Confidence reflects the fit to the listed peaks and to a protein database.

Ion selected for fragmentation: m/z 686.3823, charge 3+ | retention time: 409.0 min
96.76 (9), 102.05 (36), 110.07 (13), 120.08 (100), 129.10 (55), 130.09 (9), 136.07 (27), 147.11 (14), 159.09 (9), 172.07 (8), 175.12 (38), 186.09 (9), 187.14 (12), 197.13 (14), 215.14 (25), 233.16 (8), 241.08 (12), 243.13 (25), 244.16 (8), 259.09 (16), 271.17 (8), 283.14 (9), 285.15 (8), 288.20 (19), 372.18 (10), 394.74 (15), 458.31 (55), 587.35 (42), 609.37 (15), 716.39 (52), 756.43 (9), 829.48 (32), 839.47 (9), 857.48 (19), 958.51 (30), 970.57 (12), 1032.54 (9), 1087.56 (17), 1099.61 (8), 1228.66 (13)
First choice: KPVGQVFTLEEIEEGLIR (0.99)
Mods: none; Formula: C93H153N23O29; Theoretical neutral mass: 2056.1205 Da; Matched intensity: 77%; Cleavages seen: 11 of 17; Source protein: Alanine--glyoxylate aminotransferase (TRIADDRAFT_26208, B3RZH7); Measured neutral mass: 2056.125 Da; Order not fixed by the main ion series: K1-V6, G15-L16
Fragment annotation: 102.05: immonium E, 120.08: immonium F, 175.12: y1, 186.09: internal GQ, 187.14: internal TL-CO, 197.13: internal PV, 215.14: internal TL, 241.08: internal EE-H2O, 243.13: internal LE, 259.09: internal EE, 271.17: y2-NH3, 285.15: internal VGQ, 288.20: y2, 372.18: internal LEE, 458.31: y4, 587.35: y5, 609.37: b6, 716.39: y6, 756.43: b7, 829.48: y7, 839.47: b8-H2O, 857.48: b8, 958.51: y8, 970.57: b9, 1087.56: y9, 1099.61: b10, 1228.66: b11

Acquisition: The sample was sourced from Trichoplax sp. H2. Experimental condition: material: whole animals. Protease: trypsin. Tandem mass spectra were obtained on Q Exactive by means of HCD fragmentation.